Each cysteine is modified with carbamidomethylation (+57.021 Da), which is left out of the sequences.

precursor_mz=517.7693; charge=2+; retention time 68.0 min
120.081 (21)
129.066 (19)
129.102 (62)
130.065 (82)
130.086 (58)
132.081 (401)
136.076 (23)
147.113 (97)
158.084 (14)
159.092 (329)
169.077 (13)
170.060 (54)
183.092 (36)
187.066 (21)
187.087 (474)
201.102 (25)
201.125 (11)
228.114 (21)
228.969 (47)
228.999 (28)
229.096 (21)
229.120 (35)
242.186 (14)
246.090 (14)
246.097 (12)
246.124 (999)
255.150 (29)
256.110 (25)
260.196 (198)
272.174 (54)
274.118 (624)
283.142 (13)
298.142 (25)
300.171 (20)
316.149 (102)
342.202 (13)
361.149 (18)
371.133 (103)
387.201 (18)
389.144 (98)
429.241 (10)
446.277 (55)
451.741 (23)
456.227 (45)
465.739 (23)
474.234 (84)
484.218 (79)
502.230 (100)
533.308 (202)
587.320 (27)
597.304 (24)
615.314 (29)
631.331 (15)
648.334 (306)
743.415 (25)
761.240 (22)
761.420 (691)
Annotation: y(1)-18 = 129.102, y(1)-17 = 130.086, y(1) = 147.113, W immonium = 159.092, internal ID-28 = 201.125, internal ID = 229.120, y(2)-18 = 242.186, a(2) = 246.124, b(2)-18 = 256.110, y(2) = 260.196, internal WI-28 = 272.174, b(2) = 274.118, internal IDS-18 = 298.142, internal WI = 300.171, internal IDS = 316.149, internal DSW-18 = 371.133, b(3) = 387.201, internal DSW = 389.144, y(3) = 446.277, y(7)-17(2+) = 465.739, a(4) = 474.234, b(4)-18 = 484.218, b(4) = 502.230, y(4) = 533.308, y(5) = 648.334, y(6)-18 = 743.415, y(6) = 761.420
Possible peptides:
1. SWIDSWLK (99%)
Modifications: none; Elemental formula: C50H71N11O13; Explained intensity: 74%; Backbone bonds with an ion: 6 of 7; Observed mass: 1033.524 Da; Order taken from the database: S1-W2

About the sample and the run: Recorded for this sample: organism: Metallosphaera javensis; material: whole cells; treatment: none (host monoculture). Digestion was done with trypsin. These are HCD spectra acquired on Orbitrap Exploris 480.